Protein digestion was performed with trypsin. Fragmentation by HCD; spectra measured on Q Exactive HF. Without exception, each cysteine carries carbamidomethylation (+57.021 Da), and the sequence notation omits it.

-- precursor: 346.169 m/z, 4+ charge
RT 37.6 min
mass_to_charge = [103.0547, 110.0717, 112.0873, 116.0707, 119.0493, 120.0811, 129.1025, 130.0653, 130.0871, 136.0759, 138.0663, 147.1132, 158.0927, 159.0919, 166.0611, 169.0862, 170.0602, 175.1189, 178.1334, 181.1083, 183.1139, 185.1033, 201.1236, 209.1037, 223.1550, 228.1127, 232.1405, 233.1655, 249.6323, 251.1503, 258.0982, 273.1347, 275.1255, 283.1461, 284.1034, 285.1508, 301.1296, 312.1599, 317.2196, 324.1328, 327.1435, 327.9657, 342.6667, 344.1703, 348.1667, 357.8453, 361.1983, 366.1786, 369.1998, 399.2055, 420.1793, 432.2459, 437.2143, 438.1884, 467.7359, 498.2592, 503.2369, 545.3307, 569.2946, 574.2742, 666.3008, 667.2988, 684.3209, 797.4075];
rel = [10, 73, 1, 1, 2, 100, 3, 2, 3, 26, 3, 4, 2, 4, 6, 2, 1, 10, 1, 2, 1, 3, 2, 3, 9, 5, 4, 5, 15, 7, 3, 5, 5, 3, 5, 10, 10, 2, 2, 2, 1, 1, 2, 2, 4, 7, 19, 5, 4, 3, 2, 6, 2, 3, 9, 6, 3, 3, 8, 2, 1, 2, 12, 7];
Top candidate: FYHHLDAHWR, 0.99
Chemical formula: C66H84N20O14 | Matched intensity: 80% | Bond coverage: 8 of 9 | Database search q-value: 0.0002 | Neutral mass: 1380.647 Da | Residues whose order the peaks leave open: F1-Y2
Annotation: imm H 110.07, imm R-NH3 112.09, imm F 120.08, imm Y 136.08, y1-NH3 158.09, imm W 159.09, y1 175.12, AH-CO internal 181.11, AH internal 209.10, HL-CO internal 223.16, y3 2+ 249.63, HL internal 251.15, YH-CO internal 273.13, HH internal 275.13, a2 283.15, y4 2+ 285.15, YH internal 301.13, y7 3+ 312.16, DAH internal 324.13, y5 2+ 342.67, y2-NH3 344.17, y8 3+ 357.85, y2 361.20, HLD internal 366.18, y6 2+ 399.21, HLDA internal 437.21, YHH internal 438.19, y7 2+ 467.74, y3 498.26, HHLD internal 503.24, y4 569.29, y5-NH3 667.30, y5 684.32, y6 797.41